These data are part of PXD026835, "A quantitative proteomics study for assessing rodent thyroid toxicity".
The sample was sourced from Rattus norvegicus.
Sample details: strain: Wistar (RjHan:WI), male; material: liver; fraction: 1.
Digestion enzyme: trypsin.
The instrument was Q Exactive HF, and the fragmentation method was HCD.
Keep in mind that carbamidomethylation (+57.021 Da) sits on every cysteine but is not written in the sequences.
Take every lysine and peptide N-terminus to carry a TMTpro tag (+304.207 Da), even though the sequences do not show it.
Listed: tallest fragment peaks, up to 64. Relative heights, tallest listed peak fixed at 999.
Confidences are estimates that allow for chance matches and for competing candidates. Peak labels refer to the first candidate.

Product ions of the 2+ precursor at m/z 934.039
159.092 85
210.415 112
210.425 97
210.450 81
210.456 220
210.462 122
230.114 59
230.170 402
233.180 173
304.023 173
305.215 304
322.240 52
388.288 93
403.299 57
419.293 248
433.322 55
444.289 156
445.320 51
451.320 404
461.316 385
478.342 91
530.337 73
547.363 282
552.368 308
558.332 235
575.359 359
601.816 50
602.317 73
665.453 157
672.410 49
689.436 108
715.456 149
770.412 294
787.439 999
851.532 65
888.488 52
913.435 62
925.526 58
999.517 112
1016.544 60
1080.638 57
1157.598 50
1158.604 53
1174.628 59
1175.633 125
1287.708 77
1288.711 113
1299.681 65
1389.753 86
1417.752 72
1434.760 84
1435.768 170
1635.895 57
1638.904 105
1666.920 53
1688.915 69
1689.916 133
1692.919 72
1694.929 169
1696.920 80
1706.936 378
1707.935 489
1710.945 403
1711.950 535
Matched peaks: y1 451.320 | y2 552.368 | y3 665.453 | y4 851.532 | y6 1080.638 | b1 461.316 | b2 575.359 | b3 672.410 | b4 787.439 | b5 888.488 | b6 1016.544 | b7(2+) 601.816 | b2-NH3 558.332 | b4-NH3 770.412 | b6-NH3 999.517 | a1 433.322 | a2 547.363 | precursor-NH3(2+) 925.526 | immonium W 159.092 | whole tag 305.215 | b7(2+) iso1 602.317
Proposed sequence: RNPDTQWITK (confidence 0.99)
Chemical formula: C71[13C]14H137N19[15N]4O23; Theoretical neutral mass: 1866.0609 Da; Backbone bonds with an ion: 9 of 9; Neutral mass: 1866.063 Da; Residues the ladder does not order: none